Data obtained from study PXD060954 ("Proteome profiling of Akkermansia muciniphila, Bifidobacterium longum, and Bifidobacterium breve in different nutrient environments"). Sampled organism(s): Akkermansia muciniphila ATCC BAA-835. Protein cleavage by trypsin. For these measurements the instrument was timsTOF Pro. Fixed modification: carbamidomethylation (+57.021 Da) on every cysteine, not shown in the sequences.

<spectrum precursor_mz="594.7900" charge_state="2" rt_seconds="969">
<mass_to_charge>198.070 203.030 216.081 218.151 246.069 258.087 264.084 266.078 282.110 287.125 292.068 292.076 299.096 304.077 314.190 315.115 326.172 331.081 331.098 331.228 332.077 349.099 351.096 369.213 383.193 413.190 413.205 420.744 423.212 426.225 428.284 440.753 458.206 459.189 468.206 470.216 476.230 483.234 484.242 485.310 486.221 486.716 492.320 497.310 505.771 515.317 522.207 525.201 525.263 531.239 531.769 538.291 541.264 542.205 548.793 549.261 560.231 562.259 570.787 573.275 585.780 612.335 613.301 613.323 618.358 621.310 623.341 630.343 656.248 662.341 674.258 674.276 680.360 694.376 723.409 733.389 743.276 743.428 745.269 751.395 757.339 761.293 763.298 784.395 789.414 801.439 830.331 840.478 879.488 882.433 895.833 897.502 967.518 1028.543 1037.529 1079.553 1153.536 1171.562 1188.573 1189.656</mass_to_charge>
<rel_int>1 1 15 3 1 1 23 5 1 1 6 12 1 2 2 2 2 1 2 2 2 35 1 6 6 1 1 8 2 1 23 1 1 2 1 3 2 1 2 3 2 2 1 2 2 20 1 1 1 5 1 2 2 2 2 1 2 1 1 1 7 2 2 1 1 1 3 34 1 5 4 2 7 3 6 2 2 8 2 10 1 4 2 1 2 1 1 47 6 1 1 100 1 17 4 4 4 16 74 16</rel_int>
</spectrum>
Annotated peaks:
* 218.151 = y2 +AK
* 331.228 = y3 +L
* 428.284 = y4 +P
* 515.317 = y5 +S
* 630.343 = y6 +D
* 743.428 = y7 +L
* 840.478 = y8 +P
* 420.744 = y8^2
* 897.502 = y9 +G
* 1028.543 = y10 +M
* 292.076 = b2 +CM
* 349.099 = b3 +G
* 674.258 = b6 +PLD
* 761.293 = b7 +S
* 497.310 = y5-H2O
* 612.335 = y6-H2O
* 613.323 = y6-NH3
* 879.488 = y9-H2O
* 505.771 = y10-H2O^2
* 656.248 = b6-H2O
* 743.276 = b7-H2O
* 264.084 = a2
* 585.780 = p-H2O^2
* 1188.573 = p
* 326.172 = PLD internal
* 369.213 = SPLA internal
* 383.193 = GPLD internal
* 413.205 = PLDS internal
* 623.341 = PLDSPL internal
Sequences that fit:
1. CMGPLDSPLAK (99%)
PTMs: only the fixed ones; Chemical formula: C50H85N13O16S2; Calculated monoisotopic mass: 1187.5679 Da; Error: -2.0 ppm; Bond coverage: 9 of 10; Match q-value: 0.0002; Observed mass: 1187.565 Da; Termini: one end was not made by the enzyme